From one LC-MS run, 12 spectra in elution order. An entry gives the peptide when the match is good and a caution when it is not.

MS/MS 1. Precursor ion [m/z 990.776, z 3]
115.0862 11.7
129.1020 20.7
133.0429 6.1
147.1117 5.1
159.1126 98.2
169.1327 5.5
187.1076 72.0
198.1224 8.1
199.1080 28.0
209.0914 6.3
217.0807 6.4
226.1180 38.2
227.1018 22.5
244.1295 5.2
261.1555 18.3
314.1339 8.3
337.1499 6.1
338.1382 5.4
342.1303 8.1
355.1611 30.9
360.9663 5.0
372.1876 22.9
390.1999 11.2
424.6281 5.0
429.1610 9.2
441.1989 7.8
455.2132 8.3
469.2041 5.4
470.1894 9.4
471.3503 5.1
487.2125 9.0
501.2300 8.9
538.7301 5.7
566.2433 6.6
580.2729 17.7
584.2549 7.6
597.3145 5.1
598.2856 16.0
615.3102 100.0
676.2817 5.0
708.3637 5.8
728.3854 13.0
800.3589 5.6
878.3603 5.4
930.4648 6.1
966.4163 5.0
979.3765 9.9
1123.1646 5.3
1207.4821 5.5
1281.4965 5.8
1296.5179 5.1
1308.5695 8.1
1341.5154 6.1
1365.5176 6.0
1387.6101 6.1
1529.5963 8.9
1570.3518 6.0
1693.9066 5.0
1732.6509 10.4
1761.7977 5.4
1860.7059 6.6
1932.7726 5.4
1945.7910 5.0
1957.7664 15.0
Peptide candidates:
1) SVVPESDTSERSSMTSGSSESDIPQENK (strong, 90%)
Intensity explained: 67%
Residues the ladder does not order: S1-V2, V3-E20, S21-D22, P24-Q25
Marked peaks: y1-H2O at 129.10, y1 at 147.11, a2 at 159.11, b2 at 187.11, internal PQ-CO at 198.12, internal PE-CO at 199.11, internal PE-H2O at 209.09, internal ES at 217.08, internal PQ at 226.12, internal PE at 227.10, y2-NH3 at 244.13, y2 at 261.16, internal PES at 314.13, internal PQE-H2O at 337.15, internal PQE at 355.16, y3-H2O at 372.19, y3 at 390.20, internal PESD at 429.16, internal PQEN at 469.20, y4-NH3 at 501.23, y5-NH3 at 598.29, y5 at 615.31, y6 at 728.39, y8 at 930.46

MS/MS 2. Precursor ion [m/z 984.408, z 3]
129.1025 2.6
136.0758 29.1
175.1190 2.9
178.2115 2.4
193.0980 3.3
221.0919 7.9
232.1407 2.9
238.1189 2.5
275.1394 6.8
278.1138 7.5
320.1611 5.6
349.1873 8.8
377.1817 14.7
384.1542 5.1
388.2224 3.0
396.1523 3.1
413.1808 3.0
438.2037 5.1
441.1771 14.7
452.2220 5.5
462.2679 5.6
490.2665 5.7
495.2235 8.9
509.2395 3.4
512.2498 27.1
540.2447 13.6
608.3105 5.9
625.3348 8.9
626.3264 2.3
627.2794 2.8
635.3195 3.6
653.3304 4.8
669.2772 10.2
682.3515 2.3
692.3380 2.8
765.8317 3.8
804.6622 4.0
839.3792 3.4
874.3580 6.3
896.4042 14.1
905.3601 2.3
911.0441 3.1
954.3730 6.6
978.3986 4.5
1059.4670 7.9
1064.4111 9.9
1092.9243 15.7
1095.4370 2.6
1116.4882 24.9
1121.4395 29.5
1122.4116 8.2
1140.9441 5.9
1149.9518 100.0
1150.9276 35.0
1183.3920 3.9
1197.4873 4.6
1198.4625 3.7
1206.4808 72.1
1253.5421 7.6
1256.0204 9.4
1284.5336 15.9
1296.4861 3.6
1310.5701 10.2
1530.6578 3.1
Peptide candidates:
1) YGYGVLGGGYGC(cam)GC(cam)GYGHGYGGLGC(cam)GYGR (very strong, 99%)
Intensity explained: 79%
Residues the ladder does not order: Y1-G2, Y10-G11, G13-C14, G15-Y16, G22-L23, G24-C25, G26-Y27
Marked peaks: immonium Y at 136.08, y1 at 175.12, a2 at 193.10, b2 at 221.09, y2 at 232.14, internal GYG at 278.11, internal YGV at 320.16, internal GYGV at 377.18, b3 at 384.15, a4 at 413.18, b4 at 441.18, y4 at 452.22, a5 at 512.25, b5 at 540.24, a6 at 625.33, y12++ at 627.28, b6-H2O at 635.32, b6 at 653.33, y6 at 669.28, b7-H2O at 692.34, y15++ at 765.83, y8 at 839.38, y17++ at 874.36, y9 at 896.40, y27+++ at 911.04, y18++ at 954.37, precursor-H2O+++ at 978.40, y10 at 1059.47, y20++ at 1064.41, y21++ at 1092.92, y11 at 1116.49, y22++ at 1121.44, y23++ at 1149.95, y24++ at 1206.48, y12 at 1253.54, y25++ at 1256.02, y26++ at 1284.53, y13 at 1310.57, y15 at 1530.66

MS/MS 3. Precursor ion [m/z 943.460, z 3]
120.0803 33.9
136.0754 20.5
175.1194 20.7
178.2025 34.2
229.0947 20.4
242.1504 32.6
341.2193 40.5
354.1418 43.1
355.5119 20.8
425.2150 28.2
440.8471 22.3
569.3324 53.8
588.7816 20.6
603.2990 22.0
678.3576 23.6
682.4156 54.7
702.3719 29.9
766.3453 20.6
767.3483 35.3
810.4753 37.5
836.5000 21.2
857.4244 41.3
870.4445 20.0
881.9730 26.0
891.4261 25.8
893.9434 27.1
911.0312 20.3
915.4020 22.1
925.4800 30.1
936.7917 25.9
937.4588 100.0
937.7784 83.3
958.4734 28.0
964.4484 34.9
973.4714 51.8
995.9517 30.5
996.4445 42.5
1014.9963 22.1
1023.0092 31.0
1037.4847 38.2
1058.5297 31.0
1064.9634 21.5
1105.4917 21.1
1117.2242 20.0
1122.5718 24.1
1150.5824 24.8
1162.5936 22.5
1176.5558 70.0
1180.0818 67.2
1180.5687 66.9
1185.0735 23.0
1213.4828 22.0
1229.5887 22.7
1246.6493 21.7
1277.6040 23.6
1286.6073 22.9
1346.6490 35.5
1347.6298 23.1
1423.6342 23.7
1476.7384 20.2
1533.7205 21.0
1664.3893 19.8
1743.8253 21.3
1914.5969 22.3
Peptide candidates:
1) QQNVDQAVATLQGEGLSMTGTVC(cam)HVGK (strong, 90%)
Intensity explained: 40%
Residues the ladder does not order: A9-E14, G15-L16, S17-M18, G20-K27
Marked peaks: internal AVA at 242.15, b3-NH3 at 354.14, y11++ at 588.78, b7-H2O at 766.35, y8 at 857.42, precursor-H2O+++ at 937.46, precursor-NH3+++ at 937.78, y9 at 958.47, y19++ at 973.47, y20++ at 1023.01, b10-H2O at 1037.48, y21++ at 1058.53, y22++ at 1122.57, b11-H2O at 1150.58, y11 at 1176.56, y23++ at 1180.08, y24++ at 1229.59, y25-H2O++ at 1277.60, y25++ at 1286.61, y13 at 1346.65

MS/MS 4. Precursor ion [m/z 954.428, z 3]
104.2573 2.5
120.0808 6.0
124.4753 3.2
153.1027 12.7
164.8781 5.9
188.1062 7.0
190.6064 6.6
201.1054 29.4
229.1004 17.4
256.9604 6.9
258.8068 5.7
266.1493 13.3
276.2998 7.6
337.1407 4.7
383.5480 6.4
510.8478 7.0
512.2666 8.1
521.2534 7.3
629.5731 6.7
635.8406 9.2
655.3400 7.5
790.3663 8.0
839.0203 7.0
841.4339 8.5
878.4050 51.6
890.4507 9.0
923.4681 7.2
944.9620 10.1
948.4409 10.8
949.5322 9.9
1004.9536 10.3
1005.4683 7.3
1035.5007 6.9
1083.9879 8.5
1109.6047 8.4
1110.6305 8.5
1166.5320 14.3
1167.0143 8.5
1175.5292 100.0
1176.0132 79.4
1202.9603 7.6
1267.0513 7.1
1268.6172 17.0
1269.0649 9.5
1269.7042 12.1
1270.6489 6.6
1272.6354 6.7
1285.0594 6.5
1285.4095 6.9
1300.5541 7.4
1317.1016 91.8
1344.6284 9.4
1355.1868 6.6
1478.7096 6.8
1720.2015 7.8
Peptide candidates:
1) PMPSVPEDLESREAMSGFMDHLEEK (weak, 60%)
2) other (weak, 40%)
Marked peaks: immonium F at 120.08, a2 at 201.11, b2 at 229.10, y5 at 655.34, y23+++ at 878.41, precursor-H2O+++ at 948.44, y17++ at 1004.95, y20-H2O++ at 1166.53, y20-NH3++ at 1167.01, y20++ at 1175.53, b23-NH3++ at 1285.06, y23++ at 1317.10

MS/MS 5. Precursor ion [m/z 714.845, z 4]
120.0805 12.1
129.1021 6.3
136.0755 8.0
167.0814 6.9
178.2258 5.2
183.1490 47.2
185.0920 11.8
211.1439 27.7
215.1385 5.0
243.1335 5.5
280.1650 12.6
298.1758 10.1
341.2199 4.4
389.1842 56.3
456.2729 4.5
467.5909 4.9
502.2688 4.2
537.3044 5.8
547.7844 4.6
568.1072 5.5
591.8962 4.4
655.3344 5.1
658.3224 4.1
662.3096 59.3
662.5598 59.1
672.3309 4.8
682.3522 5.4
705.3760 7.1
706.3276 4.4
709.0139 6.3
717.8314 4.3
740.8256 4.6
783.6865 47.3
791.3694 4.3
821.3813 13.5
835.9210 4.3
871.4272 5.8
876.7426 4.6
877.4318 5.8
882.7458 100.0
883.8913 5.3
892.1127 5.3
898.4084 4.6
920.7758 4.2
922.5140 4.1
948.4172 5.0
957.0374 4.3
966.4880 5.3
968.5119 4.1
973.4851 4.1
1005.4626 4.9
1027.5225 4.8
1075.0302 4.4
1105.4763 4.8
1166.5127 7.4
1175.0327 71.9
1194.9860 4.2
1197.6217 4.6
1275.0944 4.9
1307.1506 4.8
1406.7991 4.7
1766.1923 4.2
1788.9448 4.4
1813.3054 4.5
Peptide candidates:
1) PIPSIPQDLESREAMSGFMDHLEEK (strong, 90%)
Intensity explained: 67%
Residues the ladder does not order: P1-I2, P6-L9, S11-S16, G17-D20, H21-K25
Marked peaks: immonium F at 120.08, y1-H2O at 129.10, internal PS-H2O at 167.08, a2 at 183.15, internal PS at 185.09, b2 at 211.14, internal LE-CO at 215.14, internal LE at 243.13, internal IPS-H2O at 280.17, internal IPS at 298.18, y5 at 655.33, y23++++ at 662.31, y23++++ M+1 at 662.56, y20+++ at 783.69, y21+++ at 821.38, y23+++ at 882.75, y15++ at 883.89, y16++ at 948.42, y9 at 1105.48, y20-NH3++ at 1166.51, y20++ at 1175.03, y22++ at 1275.09

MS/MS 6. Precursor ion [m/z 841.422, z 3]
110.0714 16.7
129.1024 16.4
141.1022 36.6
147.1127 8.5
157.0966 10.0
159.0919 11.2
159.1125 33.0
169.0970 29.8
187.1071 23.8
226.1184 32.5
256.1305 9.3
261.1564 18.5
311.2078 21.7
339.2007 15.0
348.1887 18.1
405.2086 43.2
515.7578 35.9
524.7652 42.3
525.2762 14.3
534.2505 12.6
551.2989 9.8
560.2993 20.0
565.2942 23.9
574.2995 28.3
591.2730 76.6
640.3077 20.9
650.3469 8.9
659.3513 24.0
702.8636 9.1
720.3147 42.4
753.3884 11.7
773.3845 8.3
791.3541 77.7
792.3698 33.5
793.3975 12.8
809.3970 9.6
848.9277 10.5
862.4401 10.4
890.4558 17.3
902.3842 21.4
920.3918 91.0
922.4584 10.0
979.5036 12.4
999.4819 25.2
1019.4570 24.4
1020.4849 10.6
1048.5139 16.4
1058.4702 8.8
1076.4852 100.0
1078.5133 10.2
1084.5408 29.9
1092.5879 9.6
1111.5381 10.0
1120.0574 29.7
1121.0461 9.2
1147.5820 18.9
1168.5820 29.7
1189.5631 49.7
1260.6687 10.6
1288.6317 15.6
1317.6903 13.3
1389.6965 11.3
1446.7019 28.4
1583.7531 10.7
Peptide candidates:
1) VSPAGLWDLHGTVLGVEAEGEGSGGK (very strong, 99%)
Intensity explained: 67%
Residues the ladder does not order: V1-S2, G5-L6, W7-D8
Marked peaks: immonium H at 110.07, y1-H2O at 129.10, y1 at 147.11, internal GV at 157.10, immonium W at 159.09, a2 at 159.11, b2-H2O at 169.10, b2 at 187.11, internal PAG at 226.12, internal SPA at 256.13, y3 at 261.16, internal PAGL at 339.20, y4 at 348.19, y5 at 405.21, y6 at 534.25, y7 at 591.27, internal PAGLWD at 640.31, y8 at 720.31, y9 at 791.35, y18++ at 848.93, y10-H2O at 902.38, y10 at 920.39, y20++ at 999.48, y11 at 1019.46, y12-H2O at 1058.47, y12 at 1076.49, y22++ at 1084.54, y23-NH3++ at 1111.54, y23++ at 1120.06, y24++ at 1168.58, y13 at 1189.56, y14 at 1288.63, y15 at 1389.70, y16 at 1446.70, y17 at 1583.75

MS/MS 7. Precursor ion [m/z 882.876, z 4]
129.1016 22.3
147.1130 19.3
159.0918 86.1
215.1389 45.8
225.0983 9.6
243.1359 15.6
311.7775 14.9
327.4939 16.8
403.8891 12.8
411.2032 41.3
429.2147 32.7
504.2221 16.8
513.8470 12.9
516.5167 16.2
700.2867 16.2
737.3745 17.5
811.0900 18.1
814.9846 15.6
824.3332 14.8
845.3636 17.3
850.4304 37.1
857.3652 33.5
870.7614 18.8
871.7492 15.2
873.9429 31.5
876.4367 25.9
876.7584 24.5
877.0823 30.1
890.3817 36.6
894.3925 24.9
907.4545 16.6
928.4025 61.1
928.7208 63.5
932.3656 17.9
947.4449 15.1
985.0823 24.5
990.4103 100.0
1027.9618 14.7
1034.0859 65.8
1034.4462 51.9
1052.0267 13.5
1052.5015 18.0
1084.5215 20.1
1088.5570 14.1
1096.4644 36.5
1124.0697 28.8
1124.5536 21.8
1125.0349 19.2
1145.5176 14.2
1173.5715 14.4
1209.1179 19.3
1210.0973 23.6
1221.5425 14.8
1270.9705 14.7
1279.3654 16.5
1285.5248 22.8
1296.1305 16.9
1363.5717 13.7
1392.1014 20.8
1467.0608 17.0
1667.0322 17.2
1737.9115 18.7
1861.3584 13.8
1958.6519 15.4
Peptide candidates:
1) ELWMWNVEEEEHEVGIC(cam)TWGGQHC(cam)GC(cam)PAK (strong, 90%)
Intensity explained: 39%
Residues the ladder does not order: E1-L2, E8-E13, V14-A28
Marked peaks: y1-H2O at 129.10, y1 at 147.11, immonium W at 159.09, a2 at 215.14, b2 at 243.14, b3-H2O at 411.20, b3 at 429.21, y22+++ at 857.37, y23+++ at 890.38, y16++ at 894.39, y24+++ at 928.40, y25+++ at 990.41, y26+++ at 1034.09, y22++ at 1285.52, y24++ at 1392.10

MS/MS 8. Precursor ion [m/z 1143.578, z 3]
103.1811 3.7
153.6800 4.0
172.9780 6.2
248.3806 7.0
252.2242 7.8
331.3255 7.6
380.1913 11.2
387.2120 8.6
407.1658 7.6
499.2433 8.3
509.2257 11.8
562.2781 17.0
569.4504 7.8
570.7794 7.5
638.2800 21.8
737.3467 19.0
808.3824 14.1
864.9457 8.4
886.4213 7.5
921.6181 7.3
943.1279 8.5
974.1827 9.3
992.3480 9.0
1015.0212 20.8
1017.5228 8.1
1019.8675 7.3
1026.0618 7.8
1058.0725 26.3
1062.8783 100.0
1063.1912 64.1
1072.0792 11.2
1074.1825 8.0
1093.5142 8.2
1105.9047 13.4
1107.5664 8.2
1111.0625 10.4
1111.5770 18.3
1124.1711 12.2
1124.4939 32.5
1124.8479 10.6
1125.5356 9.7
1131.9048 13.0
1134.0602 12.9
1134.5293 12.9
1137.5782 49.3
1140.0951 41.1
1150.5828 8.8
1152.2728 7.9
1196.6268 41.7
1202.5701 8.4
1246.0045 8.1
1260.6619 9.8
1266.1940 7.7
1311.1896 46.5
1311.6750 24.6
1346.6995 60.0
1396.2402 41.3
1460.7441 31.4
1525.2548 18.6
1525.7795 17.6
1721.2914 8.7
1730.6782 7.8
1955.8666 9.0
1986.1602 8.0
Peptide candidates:
1) LEHEEVATQLHLTQAALQQVLNERDGLC(cam)GR (strong, 90%)
Intensity explained: 54%
Residues the ladder does not order: L1-E2, H11-L12, T13-A15, A16-D25, G26-R30
Marked peaks: b3 at 380.19, b4 at 509.23, y5 at 562.28, b5 at 638.28, b6 at 737.35, b7 at 808.38, y15++ at 864.95, y18++ at 1015.02, y28+++ at 1062.88, b20-H2O++ at 1111.58, precursor-H2O+++ at 1137.58, y20++ at 1140.10, b10 at 1150.58, y21++ at 1196.63, y22++ at 1260.66, y23++ at 1311.19, y24++ at 1346.70, y25++ at 1396.24, y26++ at 1460.74, y27++ at 1525.25

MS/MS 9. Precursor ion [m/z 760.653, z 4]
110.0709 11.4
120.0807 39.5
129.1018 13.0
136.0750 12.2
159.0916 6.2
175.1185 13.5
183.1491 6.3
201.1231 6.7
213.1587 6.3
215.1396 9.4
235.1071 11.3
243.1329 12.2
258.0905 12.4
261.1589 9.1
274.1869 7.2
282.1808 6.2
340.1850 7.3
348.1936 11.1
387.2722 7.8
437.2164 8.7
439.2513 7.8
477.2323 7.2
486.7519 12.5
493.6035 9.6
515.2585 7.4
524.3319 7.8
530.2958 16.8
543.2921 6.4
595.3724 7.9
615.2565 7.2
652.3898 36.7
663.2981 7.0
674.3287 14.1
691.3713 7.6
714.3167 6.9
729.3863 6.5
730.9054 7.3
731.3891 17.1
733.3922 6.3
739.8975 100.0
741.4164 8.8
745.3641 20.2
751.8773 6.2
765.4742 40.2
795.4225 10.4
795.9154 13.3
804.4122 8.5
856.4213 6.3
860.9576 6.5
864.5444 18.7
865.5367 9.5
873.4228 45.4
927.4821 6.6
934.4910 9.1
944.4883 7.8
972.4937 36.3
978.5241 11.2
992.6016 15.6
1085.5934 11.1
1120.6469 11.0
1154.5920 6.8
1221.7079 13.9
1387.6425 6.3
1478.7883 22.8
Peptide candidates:
1) KAC(cam)VNTAQVLSFLEPC(cam)TQQVLGAHIVR (very strong, 99%)
Intensity explained: 79%
Residues the ladder does not order: K1-T6
Marked peaks: immonium H at 110.07, immonium F at 120.08, y1 at 175.12, internal LS at 201.12, internal VL at 213.16, internal LE-CO at 215.14, internal SF at 235.11, internal LE at 243.13, internal PC(cam) at 258.09, internal FL at 261.16, y2 at 274.19, internal LEP at 340.19, internal LSF at 348.19, y3 at 387.27, b8++ at 437.22, internal SFLE at 477.23, b9++ at 486.75, y13+++ at 493.60, y4 at 524.33, b10++ at 543.29, y5 at 595.37, internal PC(cam)TQQ at 615.26, y6 at 652.39, b6 at 674.33, y12++ at 691.37, y13-NH3++ at 731.39, y13++ at 739.90, b7 at 745.36, y7 at 765.47, y14-H2O++ at 795.42, y14-NH3++ at 795.92, y14++ at 804.41, y15++ at 860.96, y8 at 864.54, b8 at 873.42, y16++ at 934.49, b9 at 972.49, y9 at 992.60, y10 at 1120.65, b11-H2O at 1154.59, y11 at 1221.71, y13 at 1478.79

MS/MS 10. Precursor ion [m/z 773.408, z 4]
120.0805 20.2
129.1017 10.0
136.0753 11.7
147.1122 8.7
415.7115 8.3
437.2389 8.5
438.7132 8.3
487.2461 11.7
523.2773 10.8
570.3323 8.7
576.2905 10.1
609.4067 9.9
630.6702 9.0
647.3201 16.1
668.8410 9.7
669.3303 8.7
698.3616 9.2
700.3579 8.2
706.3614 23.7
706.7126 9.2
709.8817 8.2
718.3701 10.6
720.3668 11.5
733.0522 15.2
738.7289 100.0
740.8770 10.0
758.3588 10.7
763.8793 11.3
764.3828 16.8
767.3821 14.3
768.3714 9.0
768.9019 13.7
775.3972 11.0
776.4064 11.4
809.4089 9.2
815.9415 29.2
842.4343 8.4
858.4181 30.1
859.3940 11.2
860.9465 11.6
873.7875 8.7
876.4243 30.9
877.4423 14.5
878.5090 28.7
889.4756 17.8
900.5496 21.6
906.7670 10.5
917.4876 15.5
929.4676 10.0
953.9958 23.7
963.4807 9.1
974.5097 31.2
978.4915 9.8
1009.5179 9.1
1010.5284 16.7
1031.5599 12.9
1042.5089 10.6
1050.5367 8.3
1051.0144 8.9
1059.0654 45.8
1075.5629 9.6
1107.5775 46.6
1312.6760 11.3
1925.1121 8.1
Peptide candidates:
1) MKGFLAQTPPLEFPVHQYQPGDHVLIK (strong, 90%)
Intensity explained: 44%
Residues the ladder does not order: M1-Q7, P14-Q19, P20-D22, H23-I26
Marked peaks: immonium F at 120.08, y1-H2O at 129.10, immonium Y at 136.08, y1 at 147.11, internal PPLE at 437.24, y5 at 609.41, y19+++ at 738.73, precursor-H2O++++ at 768.90, b7 at 776.41, y14++ at 815.94, y8 at 878.51, y15++ at 889.48, y16++ at 954.00, b9 at 974.51, y17++ at 1010.53, y18-NH3++ at 1050.54, y18++ at 1059.07, y19++ at 1107.58

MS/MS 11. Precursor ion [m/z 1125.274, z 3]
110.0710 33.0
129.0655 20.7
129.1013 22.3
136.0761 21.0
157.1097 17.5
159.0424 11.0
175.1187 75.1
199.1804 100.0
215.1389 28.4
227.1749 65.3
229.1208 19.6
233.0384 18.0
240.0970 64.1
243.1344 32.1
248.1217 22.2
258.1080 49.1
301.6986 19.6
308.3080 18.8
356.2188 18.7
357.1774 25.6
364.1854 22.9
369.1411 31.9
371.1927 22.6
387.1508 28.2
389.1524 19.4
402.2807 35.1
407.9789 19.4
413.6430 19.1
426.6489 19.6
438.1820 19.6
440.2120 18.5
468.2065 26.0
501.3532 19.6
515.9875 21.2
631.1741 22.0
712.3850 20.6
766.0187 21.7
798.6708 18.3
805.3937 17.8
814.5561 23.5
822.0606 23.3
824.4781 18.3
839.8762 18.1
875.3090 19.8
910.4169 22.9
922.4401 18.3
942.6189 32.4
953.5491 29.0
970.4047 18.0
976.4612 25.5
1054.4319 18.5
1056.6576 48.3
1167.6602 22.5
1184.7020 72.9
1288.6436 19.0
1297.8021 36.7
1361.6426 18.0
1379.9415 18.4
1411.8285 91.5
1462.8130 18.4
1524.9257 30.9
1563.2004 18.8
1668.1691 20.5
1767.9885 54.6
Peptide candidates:
1) LLEQEVVEITEWHNEINIQNQSLLVVKR (very strong, 99%)
Intensity explained: 57%
Residues the ladder does not order: Q4-V6, V7-H13, N14-E15, S22-L24, V26-K27
Marked peaks: immonium H at 110.07, y1-H2O at 157.11, y1 at 175.12, a2 at 199.18, internal IT at 215.14, b2 at 227.17, internal EQ-H2O at 240.10, internal LE at 243.13, internal EQ at 258.11, b3 at 356.22, internal QEV at 357.18, internal EQE-H2O at 369.14, internal LEQ at 371.19, internal EQE at 387.15, y3 at 402.28, y4 at 501.35, b6 at 712.39, y7 at 814.56, y8 at 942.62, y9 at 1056.66, y10 at 1184.70, y11 at 1297.80, y12 at 1411.83, y13 at 1524.93, y15 at 1767.99

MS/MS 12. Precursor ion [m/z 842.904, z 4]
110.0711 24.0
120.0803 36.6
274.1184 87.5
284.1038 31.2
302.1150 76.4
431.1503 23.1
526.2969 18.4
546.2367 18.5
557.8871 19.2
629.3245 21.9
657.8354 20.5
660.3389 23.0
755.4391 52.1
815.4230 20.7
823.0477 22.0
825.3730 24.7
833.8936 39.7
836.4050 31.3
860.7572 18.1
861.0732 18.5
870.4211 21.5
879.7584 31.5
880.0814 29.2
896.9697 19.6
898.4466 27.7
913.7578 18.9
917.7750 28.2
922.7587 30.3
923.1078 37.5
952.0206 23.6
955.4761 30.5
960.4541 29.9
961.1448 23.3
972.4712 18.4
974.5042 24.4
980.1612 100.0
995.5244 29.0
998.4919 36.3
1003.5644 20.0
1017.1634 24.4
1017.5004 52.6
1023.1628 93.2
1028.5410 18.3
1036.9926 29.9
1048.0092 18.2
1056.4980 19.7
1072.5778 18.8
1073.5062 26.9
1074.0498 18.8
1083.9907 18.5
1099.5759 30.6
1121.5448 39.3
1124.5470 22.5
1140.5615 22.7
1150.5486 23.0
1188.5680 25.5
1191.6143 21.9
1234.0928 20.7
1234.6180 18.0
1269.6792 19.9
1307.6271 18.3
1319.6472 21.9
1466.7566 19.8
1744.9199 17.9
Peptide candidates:
1) DWEGLTSLLLEKDQSTC(cam)HMEPGPGTFHLLG (weak, 60%)
2) other (weak, 40%)
Marked peaks: immonium H at 110.07, immonium F at 120.08, a2 at 274.12, b2-H2O at 284.10, b2 at 302.12, b3 at 431.15, y22+++ at 823.05, y23+++ at 860.76, y26+++ at 961.14, y27+++ at 980.16, y10 at 995.52, y28+++ at 1023.16, y19++ at 1056.50, y22++ at 1234.09

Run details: Sample details: run type: standard. Fragmentation mode: HCD. The peptides are synthetic standards.